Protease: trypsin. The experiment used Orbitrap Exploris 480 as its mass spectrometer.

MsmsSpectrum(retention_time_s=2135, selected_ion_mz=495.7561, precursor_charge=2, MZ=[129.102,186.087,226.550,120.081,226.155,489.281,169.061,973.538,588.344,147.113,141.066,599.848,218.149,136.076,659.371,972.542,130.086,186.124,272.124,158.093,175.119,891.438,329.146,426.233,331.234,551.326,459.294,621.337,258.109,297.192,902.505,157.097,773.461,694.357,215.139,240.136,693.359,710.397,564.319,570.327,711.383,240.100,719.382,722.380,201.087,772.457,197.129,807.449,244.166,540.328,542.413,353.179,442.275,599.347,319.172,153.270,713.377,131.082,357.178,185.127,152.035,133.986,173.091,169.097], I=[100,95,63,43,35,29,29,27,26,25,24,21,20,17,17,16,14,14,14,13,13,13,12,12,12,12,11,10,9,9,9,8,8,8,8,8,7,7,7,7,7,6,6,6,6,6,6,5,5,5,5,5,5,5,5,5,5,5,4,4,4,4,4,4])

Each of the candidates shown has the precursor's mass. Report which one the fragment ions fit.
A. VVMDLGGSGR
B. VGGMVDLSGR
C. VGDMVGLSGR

Candidate C.

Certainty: 99%
Marked peaks: 129.102 [a2] | 157.097 [b2] | 158.093 [y1-NH3] | 175.119 [y1] | 272.124 [b3] | 319.172 [y3] | 489.281 [y5] | 570.327 [y6-H2O] | 588.344 [y6] | 719.382 [y7] | 891.438 [y9]
Probably mixed in: ANVPKAELAEQLAK [z=3] - 147.113 [y1] | 186.087 [b2] | 218.149 [y2] | 331.234 [y3] | 459.294 [y4] | 659.371 [y6] | 772.457 [y7] | 972.542 [y9]